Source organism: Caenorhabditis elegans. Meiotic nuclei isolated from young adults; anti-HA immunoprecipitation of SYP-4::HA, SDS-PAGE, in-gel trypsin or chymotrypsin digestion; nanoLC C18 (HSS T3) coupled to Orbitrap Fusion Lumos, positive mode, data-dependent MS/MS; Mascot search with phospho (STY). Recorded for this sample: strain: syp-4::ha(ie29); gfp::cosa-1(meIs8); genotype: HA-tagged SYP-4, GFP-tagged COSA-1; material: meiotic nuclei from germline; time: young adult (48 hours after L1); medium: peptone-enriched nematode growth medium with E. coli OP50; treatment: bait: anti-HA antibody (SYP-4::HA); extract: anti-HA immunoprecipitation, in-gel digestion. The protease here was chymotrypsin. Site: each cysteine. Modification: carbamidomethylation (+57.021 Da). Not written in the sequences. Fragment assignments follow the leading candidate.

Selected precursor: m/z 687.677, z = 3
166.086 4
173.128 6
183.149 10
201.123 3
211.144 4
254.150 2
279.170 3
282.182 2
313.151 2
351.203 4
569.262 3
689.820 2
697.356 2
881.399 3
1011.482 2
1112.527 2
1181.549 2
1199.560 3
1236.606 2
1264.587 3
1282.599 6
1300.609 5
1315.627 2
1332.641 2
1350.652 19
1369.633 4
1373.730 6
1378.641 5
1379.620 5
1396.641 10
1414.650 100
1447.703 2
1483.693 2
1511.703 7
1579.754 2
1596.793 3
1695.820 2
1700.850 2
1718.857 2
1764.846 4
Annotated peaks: 166.086 (y1 +F), 279.170 (y2 +I), 569.262 (b4), 697.356 (b5 +K), 1011.482 (b8 +GQE), 1112.527 (b9 +T), 1199.560 (b10 +S), 1300.609 (b11 +T), 1414.650 (b12 +N), 1511.703 (b13 +P), 1695.820 (b15 +IA), 1181.549 (b10-H2O), 1236.606 (b11-CH4SO), 1282.599 (b11-H2O), 1350.652 (b12-CH4SO), 1396.641 (b12-H2O), 1447.703 (b13-CH4SO), 1718.857 (b16-CH4SO), 1764.846 (b16-H2O), 173.128 (internal SI-CO), 183.149 (internal PI-CO), 201.123 (internal SI), 211.144 (internal PI), 282.182 (internal PIA), 313.151 (internal TNP)
What it could be:
- RM(+15.99)HQKGQETSTNPIASIF (99%)
Modifications: oxidation on M2; Theoretical neutral mass: 2060.0109 Da; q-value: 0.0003; Protein match: Isocitrate dehydrogenase [NADP] (idh-1, H9G2T4); Position in protein: 339-356; Neutral mass: 2060.009 Da